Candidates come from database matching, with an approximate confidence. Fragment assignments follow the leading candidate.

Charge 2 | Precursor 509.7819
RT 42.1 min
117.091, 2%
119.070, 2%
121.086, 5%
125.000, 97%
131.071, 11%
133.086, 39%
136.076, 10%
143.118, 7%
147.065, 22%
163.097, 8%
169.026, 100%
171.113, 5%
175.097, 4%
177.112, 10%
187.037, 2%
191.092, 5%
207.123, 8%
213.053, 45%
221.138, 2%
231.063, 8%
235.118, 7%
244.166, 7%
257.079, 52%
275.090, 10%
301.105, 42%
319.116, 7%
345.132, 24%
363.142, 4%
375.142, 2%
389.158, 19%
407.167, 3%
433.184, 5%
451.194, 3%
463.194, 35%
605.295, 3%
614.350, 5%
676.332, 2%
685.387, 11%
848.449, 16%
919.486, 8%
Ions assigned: immonium Y at 136.076, a2+ at 143.118, b2+ at 171.113, y2+ at 244.166, y5+ at 614.350, y6+ at 685.387, y7+ at 848.449, y8+ at 919.486
Ranking: {"VAYAEQLPK": 0.90}
Modifications: none; Theoretical neutral mass: 1017.5495 Da; Error: -0.2 ppm; Bond coverage: 5 of 8; Source protein: Pyruvate oxidase (spxB, Q54970); Protein positions: 134-142; Species: Streptococcus pneumoniae; Order taken from the database: E5-L7, P8-K9

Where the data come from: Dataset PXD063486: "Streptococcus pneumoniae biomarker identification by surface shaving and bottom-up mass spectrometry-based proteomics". The sample material stems from Streptococcus pneumoniae. Sample conditions: strain: CCUG 17113; material: intact cells (surface-shaved peptides); medium: Columbia agar with 5% horse blood; time: 18 h (stationary phase); extract: trypsin surface shaving; method: Orbitrap Fusion Lumos, DDA. Protease: trypsin.